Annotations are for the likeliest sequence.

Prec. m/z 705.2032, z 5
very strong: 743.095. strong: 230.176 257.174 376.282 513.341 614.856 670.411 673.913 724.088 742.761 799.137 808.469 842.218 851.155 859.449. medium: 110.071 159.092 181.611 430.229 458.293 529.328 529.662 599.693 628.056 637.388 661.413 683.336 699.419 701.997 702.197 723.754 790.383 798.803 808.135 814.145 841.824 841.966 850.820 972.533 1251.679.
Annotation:
- 376.28: y1 +K(+229.16)
- 513.34: y2 +H
- 257.17: y2^2+
- 699.42: y3 +W
- 859.45: y4 +C(+57.02)
- 430.23: y4^2+
- 972.53: y5 +I
- 458.29: b5^2+
- 614.86: b8^2+ +PTD
- 529.33: b9^3+ +K(+229.16)
- 599.69: b11^3+ +PN
- 637.39: b12^3+ +L
- 670.41: b13^3+ +V
- 723.75: b14^3+ +C(+57.02)
- 742.76: b15^3+ +G
- 808.14: b17^3+ +PV
- 850.82: b18^3+ +Q
- 110.07: Imm-H
- 159.09: Imm-W
- 529.66: b9^3+ isotope
- 724.09: b14^3+ isotope
- 743.10: b15^3+ isotope
- 808.47: b17^3+ isotope
- 851.16: b18^3+ isotope
Top hit: (+229.16)-EAAGK(+229.16)PTDK(+229.16)PNLVC(+57.02)GPVQIC(+57.02)WHK(+229.16)
Probability: 0.99
Mods: a TMT 6/10/11-plex tag on the N-terminus, a TMT 6/10/11-plex tag on K5, a TMT 6/10/11-plex tag on K9, carbamidomethylation on C14, carbamidomethylation on C20 and a TMT 6/10/11-plex tag on K23
Molecular formula: C146[13C]16H261N37[15N]4O41S2
Calculated monoisotopic mass: 3520.9458 Da
Mass error: +9.6 ppm
Explained intensity: 70%
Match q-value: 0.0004
Cleavage: one end was not made by the enzyme

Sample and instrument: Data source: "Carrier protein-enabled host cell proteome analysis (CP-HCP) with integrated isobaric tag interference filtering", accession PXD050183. organism=Escherichia coli. Sample conditions: strain: DH5-alpha; material: cell lysate digest; medium: LB broth. Protease: trypsin. Instrument: Orbitrap Fusion (fragmentation by HCD).